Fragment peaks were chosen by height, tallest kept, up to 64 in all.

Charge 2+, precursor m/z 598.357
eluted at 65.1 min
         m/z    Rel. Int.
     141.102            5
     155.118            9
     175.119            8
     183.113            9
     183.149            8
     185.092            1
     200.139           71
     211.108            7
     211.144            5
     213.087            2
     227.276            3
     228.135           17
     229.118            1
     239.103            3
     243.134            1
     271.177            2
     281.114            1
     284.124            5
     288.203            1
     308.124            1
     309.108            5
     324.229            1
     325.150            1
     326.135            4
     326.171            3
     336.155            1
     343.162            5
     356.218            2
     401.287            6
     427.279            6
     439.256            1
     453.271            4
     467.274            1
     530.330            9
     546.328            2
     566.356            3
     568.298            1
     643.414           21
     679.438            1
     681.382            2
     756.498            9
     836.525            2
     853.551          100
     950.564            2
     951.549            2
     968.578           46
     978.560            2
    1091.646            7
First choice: NIDPIIELIR
ID confidence: near certain, 99%
Alternative assignments: none found
Modifications: none | Explained intensity: 86% | Bond coverage: 8 of 9 | Measured neutral mass: 1194.699 Da
Ion assignments:
* 175.119 = y(1)+
* 183.149 = PI-CO internal
* 185.092 = DP-CO internal
* 200.139 = a(2)+
* 211.108 = b(2)-NH3+
* 211.144 = PI internal
* 213.087 = DP internal
* 228.135 = b(2)+
* 229.118 = ID internal
* 243.134 = IE internal
* 271.177 = y(2)-NH3+
* 288.203 = y(2)+
* 324.229 = PII internal
* 325.150 = b(3)-H2O+
* 326.135 = b(3)-NH3+
* 326.171 = IDP internal
* 343.162 = b(3)+
* 356.218 = IIE internal
* 401.287 = y(3)+
* 427.279 = y(7)++
* 439.256 = IDPI internal
* 453.271 = PIIE internal
* 530.330 = y(4)+
* 566.356 = PIIEL internal
* 643.414 = y(5)+
* 679.438 = PIIELI internal
* 756.498 = y(6)+
* 836.525 = y(7)-NH3+
* 853.551 = y(7)+
* 950.564 = y(8)-H2O+
* 951.549 = y(8)-NH3+
* 968.578 = y(8)+

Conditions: Digested with trypsin. Ion dissociation was performed by HCD.